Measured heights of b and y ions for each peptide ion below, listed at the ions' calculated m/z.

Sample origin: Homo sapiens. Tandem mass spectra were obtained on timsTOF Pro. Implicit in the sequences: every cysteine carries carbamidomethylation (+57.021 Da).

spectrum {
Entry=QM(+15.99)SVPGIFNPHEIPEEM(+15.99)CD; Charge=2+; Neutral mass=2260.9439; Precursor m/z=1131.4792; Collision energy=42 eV
276.101, 766 [b2]
363.133, 737 [b3]
441.111, 786 [y3]
462.202, 999 [b4]
559.254, 960 [b5]
570.153, 291 [y4]
729.360, 340 [b7]
796.249, 534 [y6]
876.428, 979 [b8]
909.333, 892 [y7]
1272.487, 446 [y10]
1353.626, 204 [b12]
1386.530, 844 [y11]
1466.710, 223 [b13]
}

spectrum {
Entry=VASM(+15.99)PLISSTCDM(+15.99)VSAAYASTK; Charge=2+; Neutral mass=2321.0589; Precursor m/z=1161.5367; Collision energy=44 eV
335.193, 999 [y3]
405.180, 782 [b4]
406.230, 209 [y4]
502.233, 271 [b5]
615.317, 480 [b6]
640.330, 186 [y6]
728.401, 356 [b7]
902.465, 372 [b9]
1163.543, 310 [b11]
1594.672, 418 [y15]
}

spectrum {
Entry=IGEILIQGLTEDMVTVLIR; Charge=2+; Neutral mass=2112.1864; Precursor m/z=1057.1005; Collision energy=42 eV
300.155, 973 [b3]
413.239, 938 [b4]
526.324, 798 [b5]
601.403, 193 [y5]
639.408, 999 [b6]
767.466, 88 [b7]
824.488, 938 [b8]
1346.735, 175 [y12]
}

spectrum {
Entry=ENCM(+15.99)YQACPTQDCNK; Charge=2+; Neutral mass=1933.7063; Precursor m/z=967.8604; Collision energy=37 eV
536.213, 649 [y4]
551.159, 999 [b4]
664.272, 908 [y5]
714.222, 889 [b5]
862.372, 318 [y7]
913.318, 370 [b7]
1022.403, 798 [y8]
1073.349, 305 [b8]
1093.440, 182 [y9]
1221.499, 409 [y10]
1399.508, 454 [b11]
}

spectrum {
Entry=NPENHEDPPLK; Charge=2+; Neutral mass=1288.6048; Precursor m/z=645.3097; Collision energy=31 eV
357.250, 999 [y3]
454.302, 390 [y4]
455.188, 286 [b4]
569.329, 700 [y5]
592.247, 512 [b5]
721.290, 426 [b6]
835.431, 493 [y7]
836.317, 372 [b7]
}

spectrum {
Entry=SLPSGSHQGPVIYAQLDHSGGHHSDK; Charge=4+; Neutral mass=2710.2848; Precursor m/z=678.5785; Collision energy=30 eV
201.123, 430 [b2]
349.172, 796 [y3]
481.215, 556 [y9++]
486.231, 999 [y4]
538.729, 529 [y10++]
595.271, 660 [y11++]
659.300, 660 [y12++]
662.338, 506 [b13++]
666.321, 420 [b7]
680.311, 136 [y6]
694.819, 448 [y13++]
737.333, 262 [y7]
776.350, 434 [y14++]
794.379, 470 [b8]
824.365, 244 [y8]
832.892, 411 [y15++]
930.953, 90 [y17++]
961.423, 104 [y9]
1047.522, 145 [b11]
1076.450, 420 [y10]
1092.022, 131 [y20++]
}

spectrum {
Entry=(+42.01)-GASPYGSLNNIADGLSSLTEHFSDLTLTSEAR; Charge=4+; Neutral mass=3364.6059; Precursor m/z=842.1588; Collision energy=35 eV
462.231, 846 [y4]
518.225, 705 [b5]
947.463, 999 [y17++]
}

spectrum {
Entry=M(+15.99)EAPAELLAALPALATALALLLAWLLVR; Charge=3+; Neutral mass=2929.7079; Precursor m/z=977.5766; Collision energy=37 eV
274.187, 999 [y2]
348.122, 375 [b3]
500.355, 741 [y4]
757.472, 999 [y6]
870.556, 601 [y7]
942.460, 453 [b9]
983.640, 460 [y8]
1087.195, 70 [y21++]
1096.724, 312 [y9]
}

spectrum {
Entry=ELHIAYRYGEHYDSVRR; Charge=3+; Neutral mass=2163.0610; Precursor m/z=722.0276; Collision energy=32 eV
243.134, 196 [b2]
380.193, 674 [b3]
398.209, 419 [y6++]
442.243, 705 [b7++]
632.347, 437 [y5]
641.302, 999 [y10++]
685.336, 85 [b11++]
719.353, 40 [y11++]
727.377, 700 [b6]
883.478, 379 [b7]
892.945, 549 [y14++]
961.474, 392 [y15++]
995.482, 326 [b16++]
}

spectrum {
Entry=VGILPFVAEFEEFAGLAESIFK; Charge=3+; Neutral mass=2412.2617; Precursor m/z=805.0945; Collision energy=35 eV
270.181, 541 [b3]
468.263, 135 [y9++]
480.318, 639 [b5]
541.798, 999 [y10++]
623.340, 977 [y5]
627.386, 736 [b6]
694.377, 608 [y6]
726.455, 158 [b7]
797.492, 789 [b8]
864.483, 511 [y8]
1331.688, 886 [b12]
}